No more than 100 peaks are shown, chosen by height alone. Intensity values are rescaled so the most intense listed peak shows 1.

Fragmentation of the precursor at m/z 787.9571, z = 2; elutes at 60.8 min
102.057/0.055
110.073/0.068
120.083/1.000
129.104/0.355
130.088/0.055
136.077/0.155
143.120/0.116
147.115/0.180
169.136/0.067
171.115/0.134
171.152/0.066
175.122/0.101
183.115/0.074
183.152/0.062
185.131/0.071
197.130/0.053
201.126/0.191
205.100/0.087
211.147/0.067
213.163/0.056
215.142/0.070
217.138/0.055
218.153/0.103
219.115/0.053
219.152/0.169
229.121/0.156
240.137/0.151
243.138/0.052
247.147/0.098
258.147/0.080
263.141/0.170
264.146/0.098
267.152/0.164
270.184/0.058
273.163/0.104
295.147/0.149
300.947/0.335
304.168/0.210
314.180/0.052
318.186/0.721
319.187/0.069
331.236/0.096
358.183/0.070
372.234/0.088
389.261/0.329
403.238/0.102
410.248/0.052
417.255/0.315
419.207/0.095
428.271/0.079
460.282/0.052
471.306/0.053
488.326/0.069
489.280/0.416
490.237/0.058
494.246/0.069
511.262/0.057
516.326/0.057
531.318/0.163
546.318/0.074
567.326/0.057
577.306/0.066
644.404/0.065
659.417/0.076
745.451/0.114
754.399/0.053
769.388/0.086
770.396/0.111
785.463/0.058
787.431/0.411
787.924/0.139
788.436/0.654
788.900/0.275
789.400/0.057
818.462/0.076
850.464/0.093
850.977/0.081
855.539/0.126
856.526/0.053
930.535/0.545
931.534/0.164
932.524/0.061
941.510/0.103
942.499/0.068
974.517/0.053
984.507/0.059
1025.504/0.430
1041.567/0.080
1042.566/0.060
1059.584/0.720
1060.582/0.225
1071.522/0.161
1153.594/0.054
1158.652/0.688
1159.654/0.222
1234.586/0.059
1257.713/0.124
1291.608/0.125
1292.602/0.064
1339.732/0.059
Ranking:
- LGFVVEGQTLAELAK (prob. 0.99)
Mods: none; Monoisotopic mass: 1573.8716 Da; Mass error: +17.8 ppm; Backbone bonds with an ion: 12 of 14; From protein: Flavocytochrome c (RAK27_07835, A0AAW9K2B2); Location: 375-389; Precursor neutral mass: 1573.900 Da
Matched peaks: 102.057 (Imm-E); 120.083 (Imm-F); 129.104 (y(1)-H2O); 130.088 (y(1)-NH3); 143.120 (a(2)); 147.115 (y(1)); 171.115 (b(2)); 185.131 (int. LA); 197.130 (int. TL-H2O); 201.126 (y(2)-NH3); 205.100 (int. GF); 215.142 (int. TL); 218.153 (y(2)); 219.152 (int. FV-CO); 229.121 (int. VE); 243.138 (int. EL); 247.147 (int. FV); 304.168 (int. GFV); 318.186 (b(3)); 319.187 (b(3) isotope); 331.236 (y(3)); 389.261 (a(4)); 403.238 (int. GFVV); 417.255 (b(4)); 460.282 (y(4)); 488.326 (a(5)); 516.326 (b(5)); 531.318 (y(5)); 644.404 (y(6)); 745.451 (y(7)); 930.535 (y(9)); 931.534 (y(9) isotope); 1041.567 (y(10)-H2O); 1042.566 (y(10)-H2O isotope); 1059.584 (y(10)); 1060.582 (y(10) isotope); 1158.652 (y(11)); 1159.654 (y(11) isotope); 1257.713 (y(12)); 1339.732 (b(13)-H2O)

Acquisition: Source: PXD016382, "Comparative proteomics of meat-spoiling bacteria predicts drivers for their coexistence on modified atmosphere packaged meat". Protease used: trypsin. MS2 spectra: HCD, acquired on Q Exactive HF-X.